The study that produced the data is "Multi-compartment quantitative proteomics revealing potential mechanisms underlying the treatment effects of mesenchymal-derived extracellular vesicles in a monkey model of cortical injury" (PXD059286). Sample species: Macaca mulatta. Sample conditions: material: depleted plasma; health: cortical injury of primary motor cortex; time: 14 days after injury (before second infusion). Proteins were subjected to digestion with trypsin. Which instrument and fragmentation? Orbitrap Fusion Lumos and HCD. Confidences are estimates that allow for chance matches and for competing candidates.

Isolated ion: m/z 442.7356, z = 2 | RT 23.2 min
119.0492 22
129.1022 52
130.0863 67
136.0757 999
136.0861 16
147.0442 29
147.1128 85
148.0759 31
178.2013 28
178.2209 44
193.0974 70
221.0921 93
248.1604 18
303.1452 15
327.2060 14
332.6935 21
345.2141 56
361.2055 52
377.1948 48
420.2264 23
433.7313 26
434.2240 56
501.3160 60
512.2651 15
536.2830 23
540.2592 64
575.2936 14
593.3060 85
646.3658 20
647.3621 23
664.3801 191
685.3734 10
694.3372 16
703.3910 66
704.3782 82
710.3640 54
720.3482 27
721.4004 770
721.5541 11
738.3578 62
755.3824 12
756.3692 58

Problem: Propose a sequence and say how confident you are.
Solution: YGYRPTK (confidence 0.99)

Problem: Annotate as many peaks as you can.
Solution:
immonium Y	136.0757
y6	721.4004
y5	664.3801
b2	221.0921
y1	147.1128
y6-NH3	704.3782
a2	193.0974
y1-NH3	130.0863
y6-H2O	703.3910
b4	540.2592
b6	738.3578
y4	501.3160
y3	345.2141
prec-NH3 2+	434.2240
a6	710.3640
y1-H2O	129.1022
y6 2+	361.2055
int. GYR	377.1948
b6-H2O	720.3482
prec-H2O 2+	433.7313
y5 2+	332.6935
y5-H2O	646.3658
y2	248.1604
a4	512.2651
y3-H2O	327.2060

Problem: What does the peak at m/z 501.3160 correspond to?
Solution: For m/z 501.3160, the assignment is y4: the last 4 residues (RPTK), charge 1+.

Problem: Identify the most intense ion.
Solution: The m/z 136.0757 peak is immonium Y, meaning the immonium ion of tyrosine.

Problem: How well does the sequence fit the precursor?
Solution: m/z (calc) = 442.7349; error = +1.6 ppm.

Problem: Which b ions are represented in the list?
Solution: b2, b4 and b6.